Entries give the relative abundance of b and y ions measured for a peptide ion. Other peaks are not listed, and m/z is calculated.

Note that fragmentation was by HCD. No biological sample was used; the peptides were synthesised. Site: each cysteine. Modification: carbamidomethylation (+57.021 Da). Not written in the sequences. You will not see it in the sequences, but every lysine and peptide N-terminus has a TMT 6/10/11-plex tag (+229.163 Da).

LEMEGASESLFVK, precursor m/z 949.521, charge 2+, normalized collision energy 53
343.254 <80.0> = b1
376.276 <28.0> = y1
472.297 <100.0> = b2
475.344 <7.0> = y2
603.337 <20.0> = b3
622.413 <1.0> = y3
732.380 <17.0> = b4
789.401 <19.0> = b5
860.439 <8.0> = b6
947.471 <4.0> = b7
1076.513 <2.0> = b8

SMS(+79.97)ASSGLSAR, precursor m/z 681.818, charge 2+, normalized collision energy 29
175.119 <100.0> = y1
246.156 <14.0> = y2
317.202 <46.0> = b1
333.188 <12.0> = y3
448.243 <23.0> = b2
503.294 <18.0> = y5
590.326 <25.0> = y6
677.358 <27.0> = y7
748.395 <76.0> = y8

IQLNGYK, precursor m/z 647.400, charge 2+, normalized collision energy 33
343.254 <100.0> = b1
376.276 <50.0> = y1
471.313 <76.0> = b2
539.339 <16.0> = y2
584.397 <39.0> = b3
596.361 <48.0> = y3
698.440 <32.0> = b4
710.403 <63.0> = y4
755.461 <15.0> = b5
823.488 <47.0> = y5
918.525 <17.0> = b6
951.546 <77.0> = y6

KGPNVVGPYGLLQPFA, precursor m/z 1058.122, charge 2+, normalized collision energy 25
237.123 <5.0> = y2
334.176 <28.0> = y3
462.235 <7.0> = y4
587.428 <3.0> = b1
685.913 <2.0> = b9²⁺
714.424 <5.0> = b10²⁺
770.966 <14.0> = b11²⁺
827.508 <24.0> = b12²⁺
891.538 <100.0> = b13²⁺
954.614 <3.0> = b5
1005.540 <1.0> = y9
1013.598 <6.0> = b15²⁺
1053.682 <11.0> = b6
1062.562 <3.0> = y10
1110.703 <3.0> = b7
1370.820 <2.0> = b9
1540.925 <2.0> = b11
1654.009 <4.0> = b12
1782.068 <3.0> = b13

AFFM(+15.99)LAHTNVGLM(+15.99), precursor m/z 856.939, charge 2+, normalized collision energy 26
166.053 <7.0> = y1
279.137 <4.0> = y2
301.207 <5.0> = b1
336.159 <9.0> = y3
435.227 <13.0> = y4
448.276 <2.0> = b2
532.283 <7.0> = b7²⁺
549.270 <10.0> = y5
582.807 <9.0> = b8²⁺
595.344 <3.0> = b3
639.829 <36.0> = b9²⁺
650.318 <10.0> = y6
689.363 <100.0> = b10²⁺
717.874 <64.0> = b11²⁺
774.416 <98.0> = b12²⁺
787.377 <10.0> = y7
855.464 <6.0> = b5
858.414 <5.0> = y8
926.501 <13.0> = b6
1063.560 <10.0> = b7
1164.607 <6.0> = b8
1278.650 <4.0> = b9

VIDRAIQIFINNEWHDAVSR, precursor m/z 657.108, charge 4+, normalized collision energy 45
175.119 <45.0> = y1
262.151 <13.0> = y2
329.239 <20.0> = b1
342.675 <25.0> = y6²⁺
357.229 <7.0> = b4²⁺
361.219 <8.0> = y3
392.748 <9.0> = b5²⁺
432.257 <88.0> = y4
442.323 <8.0> = b2
449.290 <18.0> = b6²⁺
513.319 <100.0> = b7²⁺
547.283 <78.0> = y5
557.257 <2.0> = y9²⁺
557.350 <19.0> = b3
569.861 <74.0> = b8²⁺
643.395 <89.0> = b9²⁺
684.342 <61.0> = y6
699.937 <23.0> = b10²⁺
713.451 <3.0> = b4
756.959 <35.0> = b11²⁺
784.488 <3.0> = b5
813.980 <15.0> = b12²⁺
870.422 <20.0> = y7
878.501 <9.0> = b13²⁺
897.572 <7.0> = b6
999.464 <4.0> = y8
1025.630 <20.0> = b7
1113.507 <3.0> = y9
1138.715 <10.0> = b8
1227.550 <3.0> = y10
1285.783 <11.0> = b9
1398.867 <3.0> = b10

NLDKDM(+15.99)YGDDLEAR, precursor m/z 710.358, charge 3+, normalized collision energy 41
175.119 <64.0> = y1
246.156 <100.0> = y2
344.213 <39.0> = b1
375.199 <6.0> = y3
457.297 <13.0> = b2
465.295 <7.0> = b4²⁺
488.283 <62.0> = y4
522.808 <54.0> = b5²⁺
572.324 <48.0> = b3
596.326 <3.0> = b6²⁺
603.310 <38.0> = y5
718.337 <3.0> = y6
775.358 <8.0> = y7
821.395 <3.0> = b10²⁺
938.421 <10.0> = y8

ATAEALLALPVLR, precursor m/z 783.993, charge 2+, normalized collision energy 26
175.119 <70.0> = y1
288.203 <6.0> = y2
301.207 <74.0> = b1
402.255 <42.0> = b2
473.292 <33.0> = b3
484.324 <76.0> = y4
597.408 <34.0> = y5
602.335 <71.0> = b4
668.445 <55.0> = y6
673.372 <47.0> = b5
781.529 <51.0> = y7
786.456 <63.0> = b6
894.614 <38.0> = y8
899.540 <66.0> = b7
965.651 <56.0> = y9
970.577 <70.0> = b8
1083.661 <100.0> = b9
1094.693 <30.0> = y10
1165.730 <31.0> = y11
1266.778 <58.0> = y12
1279.782 <6.0> = b11
1392.866 <15.0> = b12

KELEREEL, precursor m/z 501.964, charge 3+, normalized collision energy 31
132.102 <33.3> = y1
294.218 <33.3> = b1²⁺
358.739 <61.4> = b2²⁺
390.187 <5.3> = y3
415.281 <28.1> = b3²⁺
479.802 <100.0> = b4²⁺
546.288 <22.8> = y4
557.853 <7.0> = b5²⁺
788.415 <45.6> = y6
917.457 <29.8> = y7